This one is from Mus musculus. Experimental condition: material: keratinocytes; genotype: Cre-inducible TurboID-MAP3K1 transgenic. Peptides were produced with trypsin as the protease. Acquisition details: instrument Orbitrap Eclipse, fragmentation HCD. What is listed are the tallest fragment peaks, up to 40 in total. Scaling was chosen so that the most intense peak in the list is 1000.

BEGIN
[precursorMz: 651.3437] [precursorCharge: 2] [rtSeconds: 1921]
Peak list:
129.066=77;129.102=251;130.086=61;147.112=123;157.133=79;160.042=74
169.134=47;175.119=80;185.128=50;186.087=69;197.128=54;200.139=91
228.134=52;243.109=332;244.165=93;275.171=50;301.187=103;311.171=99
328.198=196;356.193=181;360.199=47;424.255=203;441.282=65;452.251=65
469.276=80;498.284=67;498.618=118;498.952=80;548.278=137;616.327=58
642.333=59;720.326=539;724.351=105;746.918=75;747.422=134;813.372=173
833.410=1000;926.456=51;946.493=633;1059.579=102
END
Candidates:
1. GANLLID(+57.02)STGQR: probable
Precursor mass error: -0.5 ppm
Matched intensity: 64%
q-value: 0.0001
Protein: Mitogen-activated protein kinase kinase kinase 1 (Map3k1, P53349)
Residues: 1353-1364
Stretches of unproven order: G1-A2, S8-T9, G10-Q11
Peaks accounted for: 833.410: y7, 946.493: y8, 720.326: y6, 243.109: b3, 328.198: a4, 356.193: b4, 548.278: y5, 1059.579: y9, 200.139: NL-CO internal, 175.119: y1, 469.276: b5, 129.066: b2, 186.087: AN internal, 441.282: a5, 452.251: b5-NH3, 642.333: precursor-H2O++, 228.134: NL internal, 360.199: y3